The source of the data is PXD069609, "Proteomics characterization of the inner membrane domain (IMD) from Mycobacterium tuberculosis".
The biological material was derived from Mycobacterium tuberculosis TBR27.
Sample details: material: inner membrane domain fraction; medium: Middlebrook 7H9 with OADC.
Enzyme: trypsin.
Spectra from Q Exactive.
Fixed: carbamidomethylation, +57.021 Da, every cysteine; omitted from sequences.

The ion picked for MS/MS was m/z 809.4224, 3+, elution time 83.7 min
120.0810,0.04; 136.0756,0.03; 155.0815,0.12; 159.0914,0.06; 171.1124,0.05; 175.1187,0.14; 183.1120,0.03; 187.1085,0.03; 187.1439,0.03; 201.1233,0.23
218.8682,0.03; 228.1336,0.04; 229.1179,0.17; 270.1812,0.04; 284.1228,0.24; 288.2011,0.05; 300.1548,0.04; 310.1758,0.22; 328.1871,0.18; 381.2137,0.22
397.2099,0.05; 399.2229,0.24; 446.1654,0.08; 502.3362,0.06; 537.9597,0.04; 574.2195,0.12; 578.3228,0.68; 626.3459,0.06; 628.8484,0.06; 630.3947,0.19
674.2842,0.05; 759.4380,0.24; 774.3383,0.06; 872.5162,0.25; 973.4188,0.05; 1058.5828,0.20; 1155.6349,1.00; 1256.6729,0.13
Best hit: EVVAVGASGWDVTPGELEQTLLR
Certainty: 99%
Other candidates: none in contention
Chemical formula: C107H172N28O36 | Theoretical neutral mass: 2425.2489 Da | Precursor mass error: -1.5 ppm | Observed mass: 2425.245 Da
Interpreted peaks: 175.12 y1 | 288.20 y2 | 502.34 y4 | 630.39 y5 | 759.44 y6 | 872.52 y7 | 1058.58 y9 | 1155.63 y10 | 578.32 y10^2 | 1256.67 y11 | 628.85 y11^2 | 229.12 b2 | 328.19 b3 | 399.22 b4 | 626.35 b7 | 310.18 b3-H2O | 381.21 b4-H2O | 201.12 a2 | 155.08 int PG | 171.11 int VA | 228.13 int AVG | 270.18 int VVA | 284.12 int PGE | 300.15 int GEL | 397.21 int PGEL | 446.17 int SGWD | 159.09 Imm-W